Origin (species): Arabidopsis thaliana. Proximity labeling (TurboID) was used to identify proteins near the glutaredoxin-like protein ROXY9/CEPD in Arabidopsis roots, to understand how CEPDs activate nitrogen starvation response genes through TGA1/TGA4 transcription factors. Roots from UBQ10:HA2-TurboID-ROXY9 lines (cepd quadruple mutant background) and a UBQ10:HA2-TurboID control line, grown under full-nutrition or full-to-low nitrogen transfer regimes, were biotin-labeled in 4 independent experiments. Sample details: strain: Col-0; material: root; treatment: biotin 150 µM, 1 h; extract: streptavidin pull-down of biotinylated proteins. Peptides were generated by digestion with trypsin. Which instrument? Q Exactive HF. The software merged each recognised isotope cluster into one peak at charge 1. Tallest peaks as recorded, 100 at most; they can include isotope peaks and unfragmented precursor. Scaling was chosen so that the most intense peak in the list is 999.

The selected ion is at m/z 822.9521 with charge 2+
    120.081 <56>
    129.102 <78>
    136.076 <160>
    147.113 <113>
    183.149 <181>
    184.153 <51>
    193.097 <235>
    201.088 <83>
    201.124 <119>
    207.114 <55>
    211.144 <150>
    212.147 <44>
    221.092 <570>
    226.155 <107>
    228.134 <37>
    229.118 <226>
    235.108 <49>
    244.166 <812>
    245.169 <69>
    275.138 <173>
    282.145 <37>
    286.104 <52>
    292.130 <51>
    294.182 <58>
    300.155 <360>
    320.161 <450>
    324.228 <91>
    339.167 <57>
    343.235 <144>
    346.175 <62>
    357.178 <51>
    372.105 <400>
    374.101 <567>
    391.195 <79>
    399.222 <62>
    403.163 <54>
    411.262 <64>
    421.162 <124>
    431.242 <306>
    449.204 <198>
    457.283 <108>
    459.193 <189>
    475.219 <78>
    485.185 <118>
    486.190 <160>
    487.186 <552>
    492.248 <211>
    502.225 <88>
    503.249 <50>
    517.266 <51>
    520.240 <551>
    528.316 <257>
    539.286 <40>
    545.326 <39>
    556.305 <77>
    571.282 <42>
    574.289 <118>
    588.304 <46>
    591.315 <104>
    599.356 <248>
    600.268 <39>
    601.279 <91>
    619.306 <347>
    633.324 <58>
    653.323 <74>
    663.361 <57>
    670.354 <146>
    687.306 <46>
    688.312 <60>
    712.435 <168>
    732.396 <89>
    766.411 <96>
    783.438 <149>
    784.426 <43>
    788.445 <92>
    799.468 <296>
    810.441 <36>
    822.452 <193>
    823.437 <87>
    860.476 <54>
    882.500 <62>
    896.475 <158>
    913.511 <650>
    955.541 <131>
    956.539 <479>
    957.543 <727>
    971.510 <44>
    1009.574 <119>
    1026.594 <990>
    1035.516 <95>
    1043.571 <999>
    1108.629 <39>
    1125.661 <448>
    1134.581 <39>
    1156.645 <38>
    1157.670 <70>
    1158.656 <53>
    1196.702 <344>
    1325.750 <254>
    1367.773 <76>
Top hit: GYVEAVLNSLAANVPK
Estimated confidence: 99%
Mods: none
Monoisotopic mass: 1643.8883 Da
Mass error: +0.8 ppm
Explained intensity: 52%
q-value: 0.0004
Order taken from the database: G1-Y2, A12-N13
Assigned peaks: 129.102 is y(1)-H2O+, 136.076 is Imm-Y, 147.113 is y(1)+, 193.097 is a(2)+, 201.088 is int. EA, 201.124 is int. SL, 221.092 is b(2)+, 226.155 is y(2)-H2O+, 228.134 is int. LN, 229.118 is int. VE, 244.166 is y(2)+, 245.169 is y(2)+ iso1, 282.145 is int. VEA-H2O, 300.155 is int. VEA, 320.161 is b(3)+, 343.235 is y(3)+, 399.222 is int. VEAV, 449.204 is b(4)+, 492.248 is a(5)+, 502.225 is b(5)-H2O+, 520.240 is b(5)+, 528.316 is y(5)+, 591.315 is a(6)+, 599.356 is y(6)+, 619.306 is b(6)+, 712.435 is y(7)+, 732.396 is b(7)+, 799.468 is y(8)+, 896.475 is y(9)-NH3+, 913.511 is y(9)+, 1009.574 is y(10)-NH3+, 1026.594 is y(10)+, 1108.629 is y(11)-NH3+, 1125.661 is y(11)+, 1196.702 is y(12)+, 1325.750 is y(13)+